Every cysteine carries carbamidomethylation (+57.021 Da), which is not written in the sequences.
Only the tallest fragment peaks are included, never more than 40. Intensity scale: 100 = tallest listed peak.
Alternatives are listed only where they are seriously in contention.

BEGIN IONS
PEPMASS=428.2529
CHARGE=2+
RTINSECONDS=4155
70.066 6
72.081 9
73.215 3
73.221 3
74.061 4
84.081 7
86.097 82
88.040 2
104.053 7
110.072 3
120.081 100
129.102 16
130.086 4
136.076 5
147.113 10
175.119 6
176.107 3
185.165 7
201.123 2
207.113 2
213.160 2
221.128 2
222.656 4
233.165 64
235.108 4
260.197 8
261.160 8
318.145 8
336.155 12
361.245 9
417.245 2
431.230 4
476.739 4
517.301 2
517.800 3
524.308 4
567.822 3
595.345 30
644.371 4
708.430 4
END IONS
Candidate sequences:
  FIAYTLK, secure
Modifications: none
Chemical formula: C43H66N8O10
Bond coverage: 6 of 6
Source protein: Enhancer of mRNA-decapping protein 4 WD40 repeat region domain-containing protein (NEMVEDRAFT_v1g108233, A7S824)
Species: Nematostella vectensis
Precursor neutral mass: 854.491 Da
Annotation:
* 74.06 = imm. T
* 84.08 = imm. K-NH3
* 86.10 = imm. L/I
* 120.08 = imm. F
* 129.10 = y1-H2O
* 130.09 = y1-NH3
* 136.08 = imm. Y
* 147.11 = y1
* 207.11 = internal AY-CO
* 233.17 = a2
* 235.11 = internal AY
* 260.20 = y2
* 261.16 = b2
* 318.15 = internal AYT-H2O
* 336.16 = internal AYT
* 361.25 = y3
* 524.31 = y4
* 595.35 = y5
* 708.43 = y6

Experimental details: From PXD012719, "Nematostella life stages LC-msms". The material is from Nematostella vectensis. The study compares proteomes, especially toxin abundances, across life stages of the sea anemone Nematostella vectensis. Unfertilized eggs (4 replicates) were re-run separately from other stages to avoid carry-over of abundant adult toxins, and one adult female sample was re-run for comparability with the earlier dataset. Proteins were proteolysed with trypsin. Instrument: Q Exactive, HCD.